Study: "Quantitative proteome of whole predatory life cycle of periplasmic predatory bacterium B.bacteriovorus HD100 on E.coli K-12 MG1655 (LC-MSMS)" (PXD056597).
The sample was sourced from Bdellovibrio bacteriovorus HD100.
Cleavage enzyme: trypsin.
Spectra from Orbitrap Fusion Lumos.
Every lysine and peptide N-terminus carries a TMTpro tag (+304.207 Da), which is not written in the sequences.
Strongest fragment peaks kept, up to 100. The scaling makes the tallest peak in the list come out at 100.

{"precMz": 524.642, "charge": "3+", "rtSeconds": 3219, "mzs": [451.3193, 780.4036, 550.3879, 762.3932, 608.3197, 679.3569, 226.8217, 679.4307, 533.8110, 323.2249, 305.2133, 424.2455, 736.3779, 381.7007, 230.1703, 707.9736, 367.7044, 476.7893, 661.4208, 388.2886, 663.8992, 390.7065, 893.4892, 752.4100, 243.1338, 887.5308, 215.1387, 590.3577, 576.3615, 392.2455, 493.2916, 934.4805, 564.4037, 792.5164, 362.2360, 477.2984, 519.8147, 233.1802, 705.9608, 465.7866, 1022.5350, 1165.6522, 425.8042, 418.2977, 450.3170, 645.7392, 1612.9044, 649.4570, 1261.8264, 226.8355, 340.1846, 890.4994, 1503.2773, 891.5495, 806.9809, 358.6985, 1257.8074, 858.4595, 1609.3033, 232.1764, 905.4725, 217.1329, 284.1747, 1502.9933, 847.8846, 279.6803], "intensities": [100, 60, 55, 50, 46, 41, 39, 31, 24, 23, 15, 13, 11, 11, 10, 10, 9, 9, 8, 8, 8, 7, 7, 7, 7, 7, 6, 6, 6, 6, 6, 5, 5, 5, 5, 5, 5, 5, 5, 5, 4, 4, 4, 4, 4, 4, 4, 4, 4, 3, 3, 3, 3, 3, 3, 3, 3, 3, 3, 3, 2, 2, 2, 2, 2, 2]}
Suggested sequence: STDATLEVK (about even, 60%) or STDATIEVK (less likely, 35%)
The I/L forms fit the peaks equally well.
Neutral mass: 1570.904 Da
Peaks accounted for (first sequence):
215.1387,internal-TL
243.1338,internal-LE
305.2133,whole tag
392.2455,b1
451.3193,y1
493.2916,b2
550.3879,y2
608.3197,b3
661.4208,y3-H2O
679.3569,b4
679.4307,y3
752.4100,a5
762.3932,b5-H2O
780.4036,b5
792.5164,y4
893.4892,b6
1022.5350,b7